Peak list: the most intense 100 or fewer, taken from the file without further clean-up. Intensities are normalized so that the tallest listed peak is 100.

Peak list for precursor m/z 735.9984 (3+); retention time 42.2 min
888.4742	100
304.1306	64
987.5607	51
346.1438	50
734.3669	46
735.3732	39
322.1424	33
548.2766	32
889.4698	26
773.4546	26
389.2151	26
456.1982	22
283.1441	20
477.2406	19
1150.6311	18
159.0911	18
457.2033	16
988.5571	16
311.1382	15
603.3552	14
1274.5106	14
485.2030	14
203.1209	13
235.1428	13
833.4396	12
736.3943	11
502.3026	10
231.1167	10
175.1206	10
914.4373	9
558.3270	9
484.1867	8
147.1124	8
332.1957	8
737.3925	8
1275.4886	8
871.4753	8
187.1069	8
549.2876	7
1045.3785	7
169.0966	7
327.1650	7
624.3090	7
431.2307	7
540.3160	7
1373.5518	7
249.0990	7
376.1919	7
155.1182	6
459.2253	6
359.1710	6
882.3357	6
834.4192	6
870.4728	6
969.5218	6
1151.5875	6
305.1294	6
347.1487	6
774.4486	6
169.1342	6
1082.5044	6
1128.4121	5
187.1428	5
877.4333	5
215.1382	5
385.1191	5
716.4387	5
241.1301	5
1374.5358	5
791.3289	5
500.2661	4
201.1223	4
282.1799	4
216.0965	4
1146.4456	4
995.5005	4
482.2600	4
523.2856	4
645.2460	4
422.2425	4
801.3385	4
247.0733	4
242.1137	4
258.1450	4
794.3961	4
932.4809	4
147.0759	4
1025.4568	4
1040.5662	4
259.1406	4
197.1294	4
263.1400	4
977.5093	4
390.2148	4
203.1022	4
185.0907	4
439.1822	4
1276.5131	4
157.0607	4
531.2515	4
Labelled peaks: y(1) +R = 175.12 | y(3) +SN = 376.19 | y(4) +T = 477.24 | y(5) +A = 548.28 | y(6) +W = 734.37 | y(7) +V = 833.44 | y(8) +V = 932.48 | b(4) = 385.12 | b(5) +V = 484.19 | b(8) +C(+57.02)TH = 882.34 | b(9) +Y = 1045.38 | b(10) +T = 1146.45 | b(11) +Q = 1274.51 | b(12) +V = 1373.55 | y(3)-NH3 = 359.17 | y(4)-H2O = 459.23 | y(5)-NH3 = 531.25 | b(10)-H2O = 1128.41 | int SGP = 242.11 | Imm-W = 159.09 | y(6) M+1 = 735.37
Sequences that fit:
#1 C(+39.99)SGPVC(+57.02)THYTQVVWATSNR (prob. 0.70)

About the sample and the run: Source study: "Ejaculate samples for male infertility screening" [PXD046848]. Sample from Homo sapiens. Conditions of this sample: material: seminal plasma; clinical group: healthy normozoospermic fertile. Cleaved with trypsin. The experiment used Q Exactive HF as its mass spectrometer.